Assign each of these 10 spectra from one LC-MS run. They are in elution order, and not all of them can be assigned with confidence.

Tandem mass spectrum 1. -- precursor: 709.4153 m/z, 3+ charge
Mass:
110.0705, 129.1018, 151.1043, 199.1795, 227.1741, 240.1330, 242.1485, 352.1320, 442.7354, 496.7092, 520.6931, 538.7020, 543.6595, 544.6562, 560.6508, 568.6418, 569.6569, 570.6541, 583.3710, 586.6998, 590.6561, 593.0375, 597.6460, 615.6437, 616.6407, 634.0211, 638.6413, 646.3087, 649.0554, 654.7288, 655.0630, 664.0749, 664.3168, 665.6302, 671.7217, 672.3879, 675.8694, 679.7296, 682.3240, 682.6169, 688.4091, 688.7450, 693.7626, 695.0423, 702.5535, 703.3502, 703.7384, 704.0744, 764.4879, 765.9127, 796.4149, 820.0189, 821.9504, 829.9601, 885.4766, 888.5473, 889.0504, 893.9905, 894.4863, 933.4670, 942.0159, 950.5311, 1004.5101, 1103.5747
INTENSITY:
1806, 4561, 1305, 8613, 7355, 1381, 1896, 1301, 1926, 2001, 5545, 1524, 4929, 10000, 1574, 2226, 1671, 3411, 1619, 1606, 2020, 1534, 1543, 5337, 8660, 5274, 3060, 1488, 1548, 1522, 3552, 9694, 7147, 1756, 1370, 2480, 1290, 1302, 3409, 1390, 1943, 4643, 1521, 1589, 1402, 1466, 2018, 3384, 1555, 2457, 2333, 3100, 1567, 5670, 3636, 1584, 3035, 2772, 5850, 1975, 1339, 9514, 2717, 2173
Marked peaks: Imm-H at 110.0705 | a2 at 199.1795 | b2 at 227.1741 | y17³⁺ at 634.0211 | y18³⁺ at 671.7217 | precursor-NH3³⁺ at 703.7384 | precursor-NH3³⁺ isotope at 704.0744 | y14²⁺ at 765.9127 | y7 at 796.4149 | y15²⁺ at 829.9601 | y16-NH3²⁺ at 885.4766 | y16²⁺ at 893.9905 | y16²⁺ isotope at 894.4863 | y8 at 933.4670 | y17-NH3²⁺ at 942.0159 | y17²⁺ at 950.5311 | y9 at 1004.5101 | y10 at 1103.5747
Matches:
1. IIIQKDKAIVAHNRHGNKA: 90%
Calculated monoisotopic mass: 2125.2232 Da

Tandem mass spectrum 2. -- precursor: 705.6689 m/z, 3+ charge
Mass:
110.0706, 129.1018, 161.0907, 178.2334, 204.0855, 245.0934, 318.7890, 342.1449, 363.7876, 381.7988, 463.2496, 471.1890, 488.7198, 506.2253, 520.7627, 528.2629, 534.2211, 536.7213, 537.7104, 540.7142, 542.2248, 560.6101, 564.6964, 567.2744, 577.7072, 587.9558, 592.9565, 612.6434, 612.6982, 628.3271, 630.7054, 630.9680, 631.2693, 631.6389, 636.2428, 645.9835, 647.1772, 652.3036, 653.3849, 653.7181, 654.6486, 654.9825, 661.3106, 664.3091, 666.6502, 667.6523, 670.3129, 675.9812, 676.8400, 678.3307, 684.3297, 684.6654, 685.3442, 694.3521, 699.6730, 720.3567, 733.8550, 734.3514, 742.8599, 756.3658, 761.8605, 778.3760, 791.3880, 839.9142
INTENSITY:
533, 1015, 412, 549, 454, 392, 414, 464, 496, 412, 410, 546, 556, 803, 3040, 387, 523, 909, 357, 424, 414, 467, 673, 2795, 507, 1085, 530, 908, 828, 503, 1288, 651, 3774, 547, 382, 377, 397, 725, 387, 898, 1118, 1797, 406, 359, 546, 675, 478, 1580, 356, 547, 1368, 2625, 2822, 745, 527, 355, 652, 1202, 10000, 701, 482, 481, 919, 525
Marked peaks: y2 at 161.0907 | int(PM(+15.99)) at 245.0934 | int(PPM(+15.99)) at 342.1449 | b9²⁺ at 463.2496 | int(PPM(+15.99)E) at 471.1890 | b10²⁺ at 520.7627 | y5 at 534.2211 | int(PPM(+15.99)EA) at 542.2248 | y6-CH4SO at 567.2744 | b12²⁺ at 628.3271 | y6 at 631.2693 | b13-NH3²⁺ at 676.8400 | precursor-CH4SO³⁺ at 684.3297 | precursor-CH4SO³⁺ isotope at 684.6654 | b13²⁺ at 685.3442 | b14-H2O²⁺ at 733.8550 | b14-NH3²⁺ at 734.3514 | b14²⁺ at 742.8599 | b15²⁺ at 791.3880 | b16²⁺ at 839.9142
Matches:
1. DVRRGNVAGDSKNDPPM(+15.99)EAA: 90%
Calculated monoisotopic mass: 2113.9811 Da

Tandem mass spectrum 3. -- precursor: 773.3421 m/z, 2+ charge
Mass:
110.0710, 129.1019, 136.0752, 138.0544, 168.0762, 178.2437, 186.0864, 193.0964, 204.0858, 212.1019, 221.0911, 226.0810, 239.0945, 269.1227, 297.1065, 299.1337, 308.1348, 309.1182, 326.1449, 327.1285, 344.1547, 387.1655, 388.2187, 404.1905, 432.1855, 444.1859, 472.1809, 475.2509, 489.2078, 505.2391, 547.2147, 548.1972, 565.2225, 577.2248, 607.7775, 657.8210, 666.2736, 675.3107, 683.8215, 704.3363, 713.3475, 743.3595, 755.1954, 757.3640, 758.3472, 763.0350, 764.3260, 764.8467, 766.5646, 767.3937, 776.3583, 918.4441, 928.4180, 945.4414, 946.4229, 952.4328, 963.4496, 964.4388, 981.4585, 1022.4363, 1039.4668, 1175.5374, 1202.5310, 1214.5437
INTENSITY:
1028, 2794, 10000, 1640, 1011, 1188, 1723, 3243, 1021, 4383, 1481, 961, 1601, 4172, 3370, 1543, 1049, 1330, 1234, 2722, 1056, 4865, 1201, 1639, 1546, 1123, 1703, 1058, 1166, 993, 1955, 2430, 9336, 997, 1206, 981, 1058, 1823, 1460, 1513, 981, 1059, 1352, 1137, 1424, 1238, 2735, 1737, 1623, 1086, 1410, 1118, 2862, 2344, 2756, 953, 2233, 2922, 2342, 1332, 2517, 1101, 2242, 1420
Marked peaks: Imm-Y at 136.0752 | b2-H2O at 168.0762 | b2 at 186.0864 | int(GY-CO) at 193.0964 | int(PN) at 212.1019 | int(GY) at 221.0911 | b3-NH3 at 226.0810 | int(PNG) at 269.1227 | y2 at 297.1065 | b4-H2O at 326.1449 | b4-NH3 at 327.1285 | b4 at 344.1547 | int(KAST) at 388.2187 | int(PNGY) at 432.1855 | b5-H2O at 489.2078 | y5-H2O at 547.2147 | y5-NH3 at 548.1972 | y5 at 565.2225 | b6-NH3 at 577.2248 | y6 at 666.2736 | b7-H2O at 704.3363 | b8-NH3 at 776.3583 | y9 at 952.4328 | b10-H2O at 963.4496 | b10-NH3 at 964.4388 | b10 at 981.4585 | y10-NH3 at 1022.4363 | y10 at 1039.4668 | b12-NH3 at 1175.5374 | y11 at 1202.5310
Matches:
1. QGGTYSKASTPNGYD: 99%
Calculated monoisotopic mass: 1544.6743 Da

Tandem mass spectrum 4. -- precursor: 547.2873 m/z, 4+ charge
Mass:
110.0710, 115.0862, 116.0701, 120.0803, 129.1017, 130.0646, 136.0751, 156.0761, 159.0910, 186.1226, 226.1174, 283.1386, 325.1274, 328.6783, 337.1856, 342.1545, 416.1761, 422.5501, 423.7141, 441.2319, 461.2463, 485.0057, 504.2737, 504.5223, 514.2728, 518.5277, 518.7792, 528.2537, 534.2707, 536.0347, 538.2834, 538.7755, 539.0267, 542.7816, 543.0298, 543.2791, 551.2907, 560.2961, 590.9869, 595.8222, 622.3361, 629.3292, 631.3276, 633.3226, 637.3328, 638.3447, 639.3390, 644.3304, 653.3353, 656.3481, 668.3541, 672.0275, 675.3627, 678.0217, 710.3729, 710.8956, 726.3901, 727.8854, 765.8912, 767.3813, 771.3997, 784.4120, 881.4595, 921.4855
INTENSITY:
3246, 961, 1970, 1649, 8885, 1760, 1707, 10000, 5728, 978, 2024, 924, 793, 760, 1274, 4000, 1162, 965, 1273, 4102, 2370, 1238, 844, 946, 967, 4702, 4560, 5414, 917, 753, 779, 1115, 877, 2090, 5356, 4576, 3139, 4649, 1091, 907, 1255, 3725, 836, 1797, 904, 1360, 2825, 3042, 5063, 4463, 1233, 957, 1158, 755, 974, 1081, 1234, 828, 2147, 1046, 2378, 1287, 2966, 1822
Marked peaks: Imm-H at 110.0710 | y1 at 156.0761 | Imm-W at 159.0910 | int(GK) at 186.1226 | int(PQ) at 226.1174 | b3-H2O at 283.1386 | y5²⁺ at 328.6783 | y2 at 342.1545 | b4 at 416.1761 | y10³⁺ at 422.5501 | b8²⁺ at 461.2463 | y16⁴⁺ at 504.2737 | y16⁴⁺ isotope at 504.5223 | y17⁴⁺ at 518.5277 | y17⁴⁺ isotope at 518.7792 | y4 at 528.2537 | y8²⁺ at 534.2707 | precursor-H2O⁴⁺ at 542.7816 | precursor-NH3⁴⁺ at 543.0298 | precursor-NH3⁴⁺ isotope at 543.2791 | b10-H2O²⁺ at 551.2907 | b10²⁺ at 560.2961 | y14³⁺ at 590.9869 | y15³⁺ at 629.3292 | y10²⁺ at 633.3226 | b11-H2O²⁺ at 644.3304 | b11²⁺ at 653.3353 | y5 at 656.3481 | y16³⁺ at 672.0275 | int(PQKSVW) at 726.3901 | b13²⁺ at 765.8912 | y6-NH3 at 767.3813 | y6 at 784.4120 | y7 at 881.4595 | b8 at 921.4855
Matches:
1. DGKDVLRHPTWPQKSVWH: 99%
Calculated monoisotopic mass: 2185.1181 Da

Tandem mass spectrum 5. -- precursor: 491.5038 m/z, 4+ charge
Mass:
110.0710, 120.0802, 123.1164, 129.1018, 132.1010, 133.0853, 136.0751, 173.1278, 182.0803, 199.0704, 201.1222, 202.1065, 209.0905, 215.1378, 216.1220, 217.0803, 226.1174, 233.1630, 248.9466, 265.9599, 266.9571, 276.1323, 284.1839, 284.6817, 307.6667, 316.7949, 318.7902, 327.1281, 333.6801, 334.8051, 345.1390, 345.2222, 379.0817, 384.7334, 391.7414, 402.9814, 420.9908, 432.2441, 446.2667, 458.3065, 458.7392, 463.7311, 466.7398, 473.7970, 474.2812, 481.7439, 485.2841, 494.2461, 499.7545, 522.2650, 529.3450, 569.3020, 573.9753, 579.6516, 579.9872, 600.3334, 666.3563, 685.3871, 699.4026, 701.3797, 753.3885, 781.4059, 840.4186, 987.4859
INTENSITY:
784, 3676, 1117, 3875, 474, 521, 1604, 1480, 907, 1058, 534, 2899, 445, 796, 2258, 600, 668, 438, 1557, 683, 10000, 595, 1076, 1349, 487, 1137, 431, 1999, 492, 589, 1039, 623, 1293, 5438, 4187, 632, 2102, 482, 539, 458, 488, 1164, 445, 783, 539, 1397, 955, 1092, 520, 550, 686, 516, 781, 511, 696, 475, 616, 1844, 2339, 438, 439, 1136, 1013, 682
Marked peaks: Imm-H at 110.0710 | Imm-F at 120.0802 | y1 at 132.1010 | b2-H2O at 226.1174 | y6²⁺ at 333.6801 | y4 at 432.2441 | y9²⁺ at 494.2461 | y5 at 569.3020 | y6 at 666.3563 | y7 at 753.3885 | y8 at 840.4186 | y9 at 987.4859
Matches:
1. DKSKEFQLFSSPHGKDL: 90%
Calculated monoisotopic mass: 1961.9847 Da

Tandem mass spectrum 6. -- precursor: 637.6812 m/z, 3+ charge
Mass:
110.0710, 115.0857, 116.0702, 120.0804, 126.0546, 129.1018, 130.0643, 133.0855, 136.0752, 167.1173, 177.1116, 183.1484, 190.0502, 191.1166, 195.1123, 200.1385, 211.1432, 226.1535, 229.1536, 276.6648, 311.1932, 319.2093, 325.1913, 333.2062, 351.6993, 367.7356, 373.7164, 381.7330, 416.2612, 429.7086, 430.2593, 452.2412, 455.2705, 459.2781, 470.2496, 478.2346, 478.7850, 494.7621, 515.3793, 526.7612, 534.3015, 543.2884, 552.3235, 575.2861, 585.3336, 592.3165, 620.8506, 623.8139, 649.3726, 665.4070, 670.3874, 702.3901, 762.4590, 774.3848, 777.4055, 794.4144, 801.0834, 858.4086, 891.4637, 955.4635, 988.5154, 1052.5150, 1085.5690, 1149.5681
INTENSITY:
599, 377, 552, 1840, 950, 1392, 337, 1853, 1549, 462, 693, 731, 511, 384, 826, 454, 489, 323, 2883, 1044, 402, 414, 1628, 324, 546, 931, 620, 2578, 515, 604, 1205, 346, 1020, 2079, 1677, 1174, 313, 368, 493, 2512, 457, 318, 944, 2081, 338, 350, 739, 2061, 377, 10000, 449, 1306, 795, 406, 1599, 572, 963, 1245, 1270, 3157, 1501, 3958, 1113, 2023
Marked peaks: int(PP-CO) at 167.1173 | int(LP-CO) at 183.1484 | int(PP) at 195.1123 | int(LP) at 211.1432 | b5²⁺ at 276.6648 | b6²⁺ at 333.2062 | b7²⁺ at 381.7330 | y8²⁺ at 429.7086 | b8²⁺ at 430.2593 | b4 at 455.2705 | y9²⁺ at 478.2346 | b9²⁺ at 478.7850 | y10-CH4SO²⁺ at 494.7621 | y10²⁺ at 526.7612 | y11-CH4SO²⁺ at 543.2884 | b5 at 552.3235 | y11²⁺ at 575.2861 | y12²⁺ at 623.8139 | b6 at 665.4070 | b7 at 762.4590 | y8-CH4SO at 794.4144 | y8 at 858.4086 | y9-CH4SO at 891.4637 | y9 at 955.4635 | y10-CH4SO at 988.5154 | y10 at 1052.5150 | y11-CH4SO at 1085.5690 | y11 at 1149.5681
Matches:
1. ARNLPLPPPPPPRGGDLM(+15.99): 90%
Calculated monoisotopic mass: 1910.0196 Da

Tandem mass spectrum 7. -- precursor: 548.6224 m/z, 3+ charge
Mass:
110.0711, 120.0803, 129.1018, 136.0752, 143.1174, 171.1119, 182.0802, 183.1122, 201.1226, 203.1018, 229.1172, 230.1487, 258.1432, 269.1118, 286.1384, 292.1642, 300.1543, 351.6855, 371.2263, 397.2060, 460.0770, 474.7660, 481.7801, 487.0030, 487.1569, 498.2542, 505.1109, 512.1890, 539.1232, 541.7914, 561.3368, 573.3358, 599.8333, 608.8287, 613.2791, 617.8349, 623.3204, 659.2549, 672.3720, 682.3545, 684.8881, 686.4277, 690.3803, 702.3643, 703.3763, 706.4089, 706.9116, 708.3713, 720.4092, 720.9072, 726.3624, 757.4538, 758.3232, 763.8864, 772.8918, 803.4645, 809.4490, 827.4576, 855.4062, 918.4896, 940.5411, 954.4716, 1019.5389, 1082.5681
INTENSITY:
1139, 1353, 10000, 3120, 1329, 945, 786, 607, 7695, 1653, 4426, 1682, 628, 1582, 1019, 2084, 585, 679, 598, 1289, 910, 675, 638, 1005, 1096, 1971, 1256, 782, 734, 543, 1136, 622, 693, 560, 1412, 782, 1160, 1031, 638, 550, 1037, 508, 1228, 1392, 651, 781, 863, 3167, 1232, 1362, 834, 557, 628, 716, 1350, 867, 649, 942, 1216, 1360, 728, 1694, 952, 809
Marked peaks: Imm-Y at 136.0752 | int(GI-CO) at 143.1174 | int(GI) at 171.1119 | y1 at 182.0802 | a2 at 201.1226 | b2 at 229.1172 | int(TK) at 230.1487 | a3 at 258.1432 | y2 at 269.1118 | b3 at 286.1384 | int(YK) at 292.1642 | int(EGI) at 300.1543 | y3 at 397.2060 | y4 at 498.2542 | y9²⁺ at 541.7914 | y5 at 613.2791 | y10²⁺ at 623.3204 | b6-H2O at 672.3720 | b6 at 690.3803 | y12²⁺ at 708.3713 | y6 at 726.3624 | y13-H2O²⁺ at 763.8864 | y13²⁺ at 772.8918 | y7 at 855.4062 | b8 at 918.4896 | y8 at 954.4716 | y9 at 1082.5681
Matches:
1. VEGIYKVEIDTKSY: 75%
2. VEGLYKVELDTKSY: 20%
I/L variants: identical fragment masses.

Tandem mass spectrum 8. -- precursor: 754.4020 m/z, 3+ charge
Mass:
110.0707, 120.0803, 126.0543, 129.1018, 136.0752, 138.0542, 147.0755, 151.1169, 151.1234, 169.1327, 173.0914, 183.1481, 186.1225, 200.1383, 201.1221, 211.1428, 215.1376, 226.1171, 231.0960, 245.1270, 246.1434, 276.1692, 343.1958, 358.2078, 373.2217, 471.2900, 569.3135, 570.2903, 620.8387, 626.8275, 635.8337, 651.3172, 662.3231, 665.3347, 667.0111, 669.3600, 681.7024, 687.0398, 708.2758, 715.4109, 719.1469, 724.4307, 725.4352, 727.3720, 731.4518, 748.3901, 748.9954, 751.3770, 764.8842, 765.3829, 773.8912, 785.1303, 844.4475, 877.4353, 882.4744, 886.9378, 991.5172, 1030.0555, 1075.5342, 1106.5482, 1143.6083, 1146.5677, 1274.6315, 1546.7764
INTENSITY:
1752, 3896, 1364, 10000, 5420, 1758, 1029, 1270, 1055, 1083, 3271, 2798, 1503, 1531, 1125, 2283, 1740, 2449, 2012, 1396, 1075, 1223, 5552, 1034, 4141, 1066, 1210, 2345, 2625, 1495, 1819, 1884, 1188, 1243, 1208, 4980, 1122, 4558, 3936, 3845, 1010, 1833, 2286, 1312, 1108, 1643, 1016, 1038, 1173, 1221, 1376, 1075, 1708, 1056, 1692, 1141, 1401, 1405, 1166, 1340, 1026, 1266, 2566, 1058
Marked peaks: Imm-F at 120.0803 | a2 at 231.0960 | y2 at 246.1434 | y3 at 343.1958 | y6²⁺ at 358.2078 | int(PFK) at 373.2217 | y4 at 471.2900 | b10-H2O²⁺ at 569.3135 | b11-H2O²⁺ at 626.8275 | b11²⁺ at 635.8337 | y6 at 715.4109 | precursor-H2O³⁺ at 748.3901 | b13-H2O²⁺ at 764.8842 | b13-NH3²⁺ at 765.3829 | b13²⁺ at 773.8912 | y7 at 844.4475 | b15-H2O²⁺ at 886.9378 | y8 at 991.5172 | y9 at 1106.5482 | b13 at 1546.7764
Matches:
1. EEGKEKKVNIDFEPFKPIN: 90%
Calculated monoisotopic mass: 2260.1739 Da

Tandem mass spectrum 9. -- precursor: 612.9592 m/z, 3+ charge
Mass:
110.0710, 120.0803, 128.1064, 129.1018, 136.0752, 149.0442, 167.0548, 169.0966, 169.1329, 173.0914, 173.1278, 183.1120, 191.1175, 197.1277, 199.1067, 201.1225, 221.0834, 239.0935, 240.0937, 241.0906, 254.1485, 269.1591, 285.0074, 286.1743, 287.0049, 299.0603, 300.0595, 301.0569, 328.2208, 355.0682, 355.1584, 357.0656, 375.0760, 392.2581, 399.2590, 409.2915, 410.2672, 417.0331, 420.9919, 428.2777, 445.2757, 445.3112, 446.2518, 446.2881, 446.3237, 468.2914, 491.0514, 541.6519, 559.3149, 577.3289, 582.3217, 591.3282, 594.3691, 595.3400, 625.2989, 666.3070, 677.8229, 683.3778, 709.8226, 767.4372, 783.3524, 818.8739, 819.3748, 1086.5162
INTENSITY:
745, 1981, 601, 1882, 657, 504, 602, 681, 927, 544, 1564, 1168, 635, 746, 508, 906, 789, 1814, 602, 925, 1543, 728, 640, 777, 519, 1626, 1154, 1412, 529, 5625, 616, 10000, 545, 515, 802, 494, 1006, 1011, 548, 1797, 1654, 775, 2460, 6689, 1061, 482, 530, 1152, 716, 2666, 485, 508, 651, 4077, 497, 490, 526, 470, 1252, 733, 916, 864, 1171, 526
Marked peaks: Imm-H at 110.0710 | Imm-F at 120.0803 | a2 at 173.1278 | b2-H2O at 183.1120 | b2 at 201.1225 | b3-H2O at 254.1485 | y2 at 269.1591 | y4 at 468.2914 | y11²⁺ at 666.3070 | y12-CH4SO²⁺ at 677.8229 | y12²⁺ at 709.8226 | y13²⁺ at 783.3524 | y14²⁺ at 818.8739 | y14²⁺ isotope at 819.3748 | y9 at 1086.5162
Matches:
1. VTAFSNMDDM(+15.99)LQKAHL: 80%
2. VTAFSNM(+15.99)DDMLQKAHL: 5%
The peaks do not settle the modification site.

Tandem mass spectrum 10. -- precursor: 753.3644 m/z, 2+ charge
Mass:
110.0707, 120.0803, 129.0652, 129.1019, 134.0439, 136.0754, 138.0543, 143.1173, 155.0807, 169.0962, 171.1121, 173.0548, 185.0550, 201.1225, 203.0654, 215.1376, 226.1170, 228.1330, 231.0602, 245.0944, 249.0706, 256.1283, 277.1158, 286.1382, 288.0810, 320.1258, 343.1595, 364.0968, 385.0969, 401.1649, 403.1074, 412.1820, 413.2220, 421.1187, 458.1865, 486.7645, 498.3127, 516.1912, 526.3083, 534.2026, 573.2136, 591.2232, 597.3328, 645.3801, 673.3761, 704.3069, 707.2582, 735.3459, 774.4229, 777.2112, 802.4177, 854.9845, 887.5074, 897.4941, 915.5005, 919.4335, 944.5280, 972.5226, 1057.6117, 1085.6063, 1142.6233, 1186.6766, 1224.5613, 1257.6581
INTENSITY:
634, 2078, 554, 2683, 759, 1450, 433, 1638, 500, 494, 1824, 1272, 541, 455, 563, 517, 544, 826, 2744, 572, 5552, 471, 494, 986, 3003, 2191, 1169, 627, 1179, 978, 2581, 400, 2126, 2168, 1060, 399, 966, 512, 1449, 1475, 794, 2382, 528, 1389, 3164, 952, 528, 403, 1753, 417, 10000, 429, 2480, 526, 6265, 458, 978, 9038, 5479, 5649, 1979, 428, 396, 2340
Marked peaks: Imm-F at 120.0803 | b2 at 129.0652 | y1 at 134.0439 | int(LG-CO) at 143.1173 | int(LG) at 171.1121 | int(GD) at 173.0548 | int(GLG) at 228.1330 | y2-H2O at 231.0602 | y2 at 249.0706 | int(FE) at 277.1158 | int(LGD) at 286.1382 | int(GDD) at 288.0810 | int(GLGD) at 343.1595 | y3 at 364.0968 | int(LGDD) at 401.1649 | y4-H2O at 403.1074 | b4 at 413.2220 | y4 at 421.1187 | b9²⁺ at 486.7645 | a5 at 498.3127 | y5-H2O at 516.1912 | b5 at 526.3083 | y5 at 534.2026 | y6-H2O at 573.2136 | y6 at 591.2232 | a6 at 645.3801 | b6 at 673.3761 | y7 at 704.3069 | a7 at 774.4229 | b7 at 802.4177 | a8 at 887.5074 | b8-H2O at 897.4941 | b8 at 915.5005 | a9 at 944.5280 | b9 at 972.5226 | a10 at 1057.6117 | b10 at 1085.6063 | b11 at 1142.6233 | b12 at 1257.6581
Matches:
1. GAQRIFELGLGDDD: 99%
Calculated monoisotopic mass: 1504.7158 Da

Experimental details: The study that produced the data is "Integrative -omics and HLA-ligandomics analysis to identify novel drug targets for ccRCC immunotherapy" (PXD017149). Sample source (organism): Homo sapiens. The sample: material: tumor tissue; clinical group: clear cell renal cell carcinoma; extract: HLA class II peptides (Tü39 and L243 immunoprecipitation). There was no protease digestion in this experiment. Which instrument and fragmentation? LTQ Orbitrap and HCD.